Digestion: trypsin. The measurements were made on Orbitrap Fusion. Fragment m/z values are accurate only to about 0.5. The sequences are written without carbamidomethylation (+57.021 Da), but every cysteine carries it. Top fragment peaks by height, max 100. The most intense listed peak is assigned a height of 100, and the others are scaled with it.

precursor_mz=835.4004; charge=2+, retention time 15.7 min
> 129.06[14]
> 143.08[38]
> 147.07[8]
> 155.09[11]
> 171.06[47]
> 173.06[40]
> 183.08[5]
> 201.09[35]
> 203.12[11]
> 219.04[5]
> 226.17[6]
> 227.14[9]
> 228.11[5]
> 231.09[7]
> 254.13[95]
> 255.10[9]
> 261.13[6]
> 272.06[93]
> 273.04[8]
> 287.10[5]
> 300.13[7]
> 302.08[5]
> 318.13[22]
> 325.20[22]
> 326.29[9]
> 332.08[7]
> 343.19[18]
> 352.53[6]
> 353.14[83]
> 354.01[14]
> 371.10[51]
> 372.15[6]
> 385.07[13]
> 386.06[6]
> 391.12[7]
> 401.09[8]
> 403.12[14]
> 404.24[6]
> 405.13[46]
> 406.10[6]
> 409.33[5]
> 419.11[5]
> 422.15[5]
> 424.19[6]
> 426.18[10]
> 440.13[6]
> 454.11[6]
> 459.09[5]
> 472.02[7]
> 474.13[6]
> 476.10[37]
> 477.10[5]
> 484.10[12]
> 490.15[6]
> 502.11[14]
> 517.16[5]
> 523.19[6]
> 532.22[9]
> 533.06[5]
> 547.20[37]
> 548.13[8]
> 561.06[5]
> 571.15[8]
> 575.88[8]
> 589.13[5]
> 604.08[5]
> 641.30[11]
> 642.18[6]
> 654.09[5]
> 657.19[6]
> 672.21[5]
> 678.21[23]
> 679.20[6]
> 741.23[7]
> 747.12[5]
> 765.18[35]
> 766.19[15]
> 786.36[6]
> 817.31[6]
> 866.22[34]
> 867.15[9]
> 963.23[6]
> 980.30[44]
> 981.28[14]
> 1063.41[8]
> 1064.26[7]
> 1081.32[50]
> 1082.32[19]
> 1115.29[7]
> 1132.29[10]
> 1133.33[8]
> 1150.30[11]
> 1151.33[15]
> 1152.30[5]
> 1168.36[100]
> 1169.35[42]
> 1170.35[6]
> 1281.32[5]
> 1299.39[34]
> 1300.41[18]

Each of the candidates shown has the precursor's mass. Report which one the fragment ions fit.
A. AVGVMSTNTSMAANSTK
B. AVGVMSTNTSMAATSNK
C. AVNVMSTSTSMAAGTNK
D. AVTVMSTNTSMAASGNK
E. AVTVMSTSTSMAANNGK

Which one? D, AVTVMSTNTSMAASGNK. The matched b and y ions number 6 for A, 7 for B, 7 for C, 18 for D and 11 for E.

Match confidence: 99%
Peaks accounted for: 129.06 is y1-H2O | 143.08 is a2 | 147.07 is y1 | 171.06 is b2 | 261.13 is y2 | 272.06 is b3 | 300.13 is y3-H2O | 318.13 is y3 | 343.19 is a4 | 353.14 is b4-H2O | 354.01 is b4-H2O 13C | 371.10 is b4 | 372.15 is b4 13C | 405.13 is y4 | 406.10 is y4 13C | 459.09 is y5-NH3 | 474.13 is a5 | 476.10 is y5 | 477.10 is y5 13C | 484.10 is b5-H2O | 502.11 is b5 | 532.22 is y11-H2O^2 | 547.20 is y6 | 548.13 is y6 13C | 571.15 is b6-H2O | 589.13 is b6 | 641.30 is y13-H2O^2 | 672.21 is b7-H2O | 678.21 is y7 | 679.20 is y7 13C | 747.12 is y8-H2O | 765.18 is y8 | 766.19 is y8 13C | 786.36 is b8-H2O | 866.22 is y9 | 867.15 is y9 13C | 963.23 is y10-NH3 | 980.30 is y10 | 981.28 is y10 13C | 1063.41 is y11-H2O | 1081.32 is y11 | 1082.32 is y11 13C | 1150.30 is y12-H2O | 1151.33 is y12-NH3 | 1152.30 is y12-NH3 13C | 1168.36 is y12 | 1169.35 is y12 13C | 1299.39 is y13 | 1300.41 is y13 13C